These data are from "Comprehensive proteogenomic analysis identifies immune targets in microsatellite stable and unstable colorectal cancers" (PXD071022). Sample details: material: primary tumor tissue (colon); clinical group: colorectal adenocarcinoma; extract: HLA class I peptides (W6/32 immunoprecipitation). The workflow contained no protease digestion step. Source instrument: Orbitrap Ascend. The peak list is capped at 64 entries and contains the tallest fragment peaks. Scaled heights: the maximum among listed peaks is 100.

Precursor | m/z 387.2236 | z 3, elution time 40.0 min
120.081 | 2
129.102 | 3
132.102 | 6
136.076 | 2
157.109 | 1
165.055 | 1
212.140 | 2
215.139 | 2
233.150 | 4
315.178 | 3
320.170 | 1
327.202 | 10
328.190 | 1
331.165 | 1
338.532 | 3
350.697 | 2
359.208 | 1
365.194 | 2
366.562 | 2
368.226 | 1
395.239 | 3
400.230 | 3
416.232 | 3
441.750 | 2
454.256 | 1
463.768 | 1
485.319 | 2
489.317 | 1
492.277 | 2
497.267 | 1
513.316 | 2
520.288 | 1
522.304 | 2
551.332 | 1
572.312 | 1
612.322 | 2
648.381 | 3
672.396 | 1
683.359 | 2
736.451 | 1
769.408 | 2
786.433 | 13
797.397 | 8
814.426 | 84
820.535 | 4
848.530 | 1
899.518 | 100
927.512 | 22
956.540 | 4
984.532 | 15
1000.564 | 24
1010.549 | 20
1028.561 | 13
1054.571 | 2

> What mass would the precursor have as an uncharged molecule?
1158.649 Da, i.e. (m/z − 1.00728) × 3.

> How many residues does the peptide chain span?
The peptide is 11 residues long.

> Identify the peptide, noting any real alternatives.
RASSARANITL (99%)

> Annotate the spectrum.
132.102 y1, 215.139 y2-H2O, 233.150 y2, 315.178 b3, 350.697 b7++, 612.322 b6-NH3, 683.359 b7-NH3, 786.433 a8, 797.397 b8-NH3, 814.426 b8, 899.518 a9, 927.512 b9, 1000.564 a10, 1010.549 b10-H2O, 1028.561 b10

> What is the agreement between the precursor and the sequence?
We calculate m/z 387.2229, so the error is +1.8 ppm.

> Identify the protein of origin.
Uncharacterized protein C11orf98 (C11orf98, E9PRG8), residues 54 to 64.